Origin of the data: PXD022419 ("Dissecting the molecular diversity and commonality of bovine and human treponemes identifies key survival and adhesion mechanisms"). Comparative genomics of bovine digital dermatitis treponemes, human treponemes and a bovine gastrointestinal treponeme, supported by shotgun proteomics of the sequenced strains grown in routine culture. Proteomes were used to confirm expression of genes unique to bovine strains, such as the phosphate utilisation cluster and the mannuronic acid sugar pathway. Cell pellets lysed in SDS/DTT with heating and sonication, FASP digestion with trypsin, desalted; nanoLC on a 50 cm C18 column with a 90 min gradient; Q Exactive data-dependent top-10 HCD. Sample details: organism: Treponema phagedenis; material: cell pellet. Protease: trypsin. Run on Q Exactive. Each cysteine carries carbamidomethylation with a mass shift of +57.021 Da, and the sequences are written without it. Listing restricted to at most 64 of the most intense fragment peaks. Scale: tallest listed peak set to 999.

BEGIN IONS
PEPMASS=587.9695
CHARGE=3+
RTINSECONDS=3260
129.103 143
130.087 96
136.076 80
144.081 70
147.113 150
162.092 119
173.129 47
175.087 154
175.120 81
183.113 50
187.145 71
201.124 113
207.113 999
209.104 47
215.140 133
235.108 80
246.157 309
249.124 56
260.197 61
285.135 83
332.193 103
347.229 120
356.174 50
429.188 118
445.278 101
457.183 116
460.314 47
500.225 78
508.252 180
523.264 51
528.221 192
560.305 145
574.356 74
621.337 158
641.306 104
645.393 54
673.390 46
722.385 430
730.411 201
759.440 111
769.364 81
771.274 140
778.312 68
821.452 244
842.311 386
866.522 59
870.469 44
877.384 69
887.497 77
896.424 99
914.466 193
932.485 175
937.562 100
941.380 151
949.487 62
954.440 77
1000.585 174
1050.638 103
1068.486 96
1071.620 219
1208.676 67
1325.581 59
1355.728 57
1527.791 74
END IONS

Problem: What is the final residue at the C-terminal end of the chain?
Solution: K = lysine.

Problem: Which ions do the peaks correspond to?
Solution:
129.103: y1-H2O
130.087: y1-NH3
147.113: y1
207.113: a2
235.108: b2
260.197: y2
347.229: y3
356.174: internal FHA
457.183: internal GDFH
460.314: y4
574.356: y5
645.393: y6
759.440: y7
870.469: y8-NH3
887.497: y8
1000.585: y9
1071.620: y10
1208.676: y11
1527.791: y14

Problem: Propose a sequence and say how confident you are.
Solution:
- SFGDFHALQNANISIK (99%)
Probable second peptide in the scan: NM[Oxidation]HADADAVVTLFDAR, 3+, precursor 587.95. Ions: y1 175.120, y2 246.157, y4 508.252, y5 621.337, y6 722.385, b7 771.274, y7 821.452, b8 842.311, b9 941.380